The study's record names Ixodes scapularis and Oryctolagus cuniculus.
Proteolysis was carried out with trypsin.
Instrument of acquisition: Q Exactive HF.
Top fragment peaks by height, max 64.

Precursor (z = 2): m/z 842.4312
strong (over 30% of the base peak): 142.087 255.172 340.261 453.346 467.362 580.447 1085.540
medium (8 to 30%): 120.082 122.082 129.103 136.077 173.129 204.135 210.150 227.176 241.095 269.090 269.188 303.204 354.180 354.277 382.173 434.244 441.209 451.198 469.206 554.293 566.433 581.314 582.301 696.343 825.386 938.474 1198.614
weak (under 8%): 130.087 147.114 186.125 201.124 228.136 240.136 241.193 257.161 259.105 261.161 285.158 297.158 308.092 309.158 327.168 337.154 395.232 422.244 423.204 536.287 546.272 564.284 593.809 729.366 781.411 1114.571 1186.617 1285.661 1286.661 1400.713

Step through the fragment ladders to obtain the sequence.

From precursor m/z 842.4312 and charge 2+, the neutral mass comes to 1682.848 Da.

y series, C-terminal residue first, counted from water plus a proton (19.018):
y1 147.114: +128.096 = K
y2 204.135: +57.021 = G
y3 303.204: +99.069 = V
y4 434.244: +131.040 = M
y5 581.314: +147.070 = F
y6 696.343: +115.029 = D
y7 825.386: +129.043 = E
y8 938.474: +113.088 = L/I
y9 1085.540: +147.066 = F
y10 1198.614: +113.074 = L/I
y11 1285.661: +87.047 = S
Spacing between the final y ion and MH+: 398.19 = an open gap

With a proton (1.007) as the starting point, the b ladder from the N-terminus reads:
b(n) 228.136: +227.129 = a gap that fits A + R, or L/I + N, or Q + V (order open)
b(n) 285.158: +57.022 = G

Between the cleavages of b 285.158 and y 1285.661, by the precursor mass: 114.04 = N

Reading, N- to C-terminus: [227.129 Da]GNSLFLEDFMVGK (unresolved stretches are given as masses). Mass does not tell L from I, so L stands for either.

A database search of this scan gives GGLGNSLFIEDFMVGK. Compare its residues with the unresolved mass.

227.129: GGL, 227.127 by calculation
Peptide mass: 1682.834 Da (calculated).

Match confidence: 99%
Peaks accounted for: 120.082 Imm-F, 129.103 y1-H2O, 130.087 y1-NH3, 147.114 y1, 186.125 y2-H2O, 204.135 y2, 228.136 b3, 241.095 internal-GNS-H2O, 257.161 a4, 259.105 internal-GNS, 285.158 b4, 303.204 y3, 382.173 b5-NH3, 434.244 y4, 469.206 b6-NH3, 564.284 y5-NH3, 581.314 y5, 696.343 y6, 729.366 b8-NH3, 825.386 y7, 938.474 y8, 1085.540 y9, 1198.614 y10, 1285.661 y11, 1286.661 y11 13C